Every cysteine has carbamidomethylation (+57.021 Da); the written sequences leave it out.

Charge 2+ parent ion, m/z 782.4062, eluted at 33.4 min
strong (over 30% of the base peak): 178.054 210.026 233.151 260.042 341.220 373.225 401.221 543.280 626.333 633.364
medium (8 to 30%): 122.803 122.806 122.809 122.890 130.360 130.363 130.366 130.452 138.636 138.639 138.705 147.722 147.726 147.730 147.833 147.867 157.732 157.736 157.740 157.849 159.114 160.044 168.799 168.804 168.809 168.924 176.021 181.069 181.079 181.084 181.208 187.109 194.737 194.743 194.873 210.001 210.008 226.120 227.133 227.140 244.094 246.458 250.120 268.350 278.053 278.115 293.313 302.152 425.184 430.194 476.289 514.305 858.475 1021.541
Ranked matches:
* SVENLYPQPFGVIT (85%)
* none of these (15%)
Modified residues: none | Formula: C73H110N16O22 | Precursor error: -0.1 ppm | Explained intensity: 15% | Cleavages seen: 6 of 13 | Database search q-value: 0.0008 | From protein: Glutamate synthase (NADPH) large chain (KsCSTR_24380, Q1Q3W5) | Organism: Kuenenia stuttgartiensis | Observed mass: 1562.798 Da | Stretches of unproven order: S1-V2, E3-N4, P7-Q8, P9-V12, I13-T14
Matched peaks:
159.114 → a2
187.109 → b2
233.151 → y2
430.194 → b4
543.280 → b5
633.364 → y6
858.475 → y8
1021.541 → y9

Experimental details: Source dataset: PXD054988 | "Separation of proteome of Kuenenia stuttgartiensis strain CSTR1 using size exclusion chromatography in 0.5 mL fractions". This sample is of Candidatus Kuenenia stuttgartensis origin. Cell extract of the anammox bacterium Kuenenia stuttgartiensis strain CSTR1 was separated by size exclusion chromatography into 0.5 mL fractions. Each fraction and the crude extract were analysed by shotgun proteomics to map protein elution profiles. Sample conditions: run type: fraction series; strain: CSTR1; material: cell extract; extract: size exclusion fraction F4 (0.5 mL); fraction: F4. The digesting enzyme was trypsin. Acquired on Orbitrap Fusion with HCD.